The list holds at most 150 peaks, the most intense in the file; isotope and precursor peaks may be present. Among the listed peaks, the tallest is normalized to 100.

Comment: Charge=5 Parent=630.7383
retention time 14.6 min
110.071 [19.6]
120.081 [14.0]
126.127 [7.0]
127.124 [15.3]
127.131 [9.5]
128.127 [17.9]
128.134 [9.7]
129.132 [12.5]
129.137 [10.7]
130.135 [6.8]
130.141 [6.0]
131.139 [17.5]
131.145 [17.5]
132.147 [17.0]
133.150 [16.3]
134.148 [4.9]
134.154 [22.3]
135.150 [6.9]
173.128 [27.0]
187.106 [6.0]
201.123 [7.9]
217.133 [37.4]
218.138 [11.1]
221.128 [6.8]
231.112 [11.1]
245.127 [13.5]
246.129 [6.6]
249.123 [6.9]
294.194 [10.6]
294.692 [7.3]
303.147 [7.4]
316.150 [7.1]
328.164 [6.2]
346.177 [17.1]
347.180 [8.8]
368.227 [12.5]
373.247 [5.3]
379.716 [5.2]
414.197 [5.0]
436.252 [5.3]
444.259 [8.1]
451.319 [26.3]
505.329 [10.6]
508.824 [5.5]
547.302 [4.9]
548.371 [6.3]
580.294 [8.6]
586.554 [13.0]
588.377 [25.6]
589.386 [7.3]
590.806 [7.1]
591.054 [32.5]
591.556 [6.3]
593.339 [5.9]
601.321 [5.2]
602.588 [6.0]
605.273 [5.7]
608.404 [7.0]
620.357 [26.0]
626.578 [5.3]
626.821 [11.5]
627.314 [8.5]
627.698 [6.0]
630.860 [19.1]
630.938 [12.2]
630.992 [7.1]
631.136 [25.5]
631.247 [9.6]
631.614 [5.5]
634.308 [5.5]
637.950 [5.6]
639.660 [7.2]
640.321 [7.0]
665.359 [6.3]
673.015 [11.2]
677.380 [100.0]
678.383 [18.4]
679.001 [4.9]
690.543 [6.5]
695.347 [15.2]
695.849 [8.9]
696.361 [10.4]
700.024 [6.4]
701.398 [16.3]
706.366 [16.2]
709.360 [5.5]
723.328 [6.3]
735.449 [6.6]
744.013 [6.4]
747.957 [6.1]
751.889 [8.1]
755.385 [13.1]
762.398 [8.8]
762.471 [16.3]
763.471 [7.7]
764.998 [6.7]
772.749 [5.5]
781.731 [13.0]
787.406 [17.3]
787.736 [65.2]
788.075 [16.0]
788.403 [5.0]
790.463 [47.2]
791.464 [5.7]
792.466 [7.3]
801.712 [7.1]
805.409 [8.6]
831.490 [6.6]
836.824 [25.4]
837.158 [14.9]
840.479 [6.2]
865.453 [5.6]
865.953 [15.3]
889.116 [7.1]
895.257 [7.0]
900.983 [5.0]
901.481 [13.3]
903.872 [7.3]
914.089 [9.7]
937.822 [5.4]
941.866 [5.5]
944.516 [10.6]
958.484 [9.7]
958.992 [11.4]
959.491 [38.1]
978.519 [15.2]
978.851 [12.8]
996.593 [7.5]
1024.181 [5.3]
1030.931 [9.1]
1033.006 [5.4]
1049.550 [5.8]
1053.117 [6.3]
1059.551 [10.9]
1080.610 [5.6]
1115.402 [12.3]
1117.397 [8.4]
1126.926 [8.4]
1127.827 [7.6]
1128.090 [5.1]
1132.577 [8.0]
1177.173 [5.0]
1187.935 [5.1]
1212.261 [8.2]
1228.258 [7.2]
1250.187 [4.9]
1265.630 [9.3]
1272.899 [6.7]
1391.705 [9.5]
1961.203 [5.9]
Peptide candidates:
1. [+304.2071]-SLDGIPFTVDAGGLIHC[+57.0215]IEDFHK[+304.2071] | 99%
PTMs: a TMTpro tag on the N-terminus, carbamidomethylation on C17 and a TMTpro tag on K23; Calculated monoisotopic mass: 3148.6513 Da; Mass error: +1.2 ppm; Cleavages seen: 13 of 22; Protein's organism: Homo sapiens; Neutral mass: 3148.655 Da
Peak identities:
110.071	immonium H
120.081	immonium F
126.127	tag reporter
127.124	tag reporter
127.131	tag reporter
128.127	tag reporter
128.134	tag reporter
129.132	tag reporter
129.137	tag reporter
130.135	tag reporter
130.141	tag reporter
131.139	tag reporter
131.145	tag reporter
132.147	tag reporter
133.150	tag reporter
134.148	tag reporter
134.154	tag reporter
135.150	tag reporter
294.692	y2^2
316.150	internal TVD
328.164	internal PFT-H2O
346.177	internal PFT
347.180	internal PFT+i
368.227	y3^2
451.319	y1
505.329	b2
588.377	y2
620.357	b3
626.821	y7^2
677.380	b4
678.383	b4+i
695.347	y8^2
695.849	y8^2+i
735.449	y3
751.889	y9^2
762.471	a5
763.471	a5+i
787.406	y18^3
790.463	b5
791.464	b5+i
865.453	y12^2
900.983	y13^2
958.484	y14^2
958.992	y14^2+i
1049.550	y16-H2O^2

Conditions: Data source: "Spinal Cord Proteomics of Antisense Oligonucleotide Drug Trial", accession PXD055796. Material from Homo sapiens was analysed. Sample details: run type: fraction series; material: spinal cord tissue; extract: high-pH reversed-phase peptide fraction; fraction: 06. enzyme=trypsin. Acquired on Orbitrap Astral with HCD.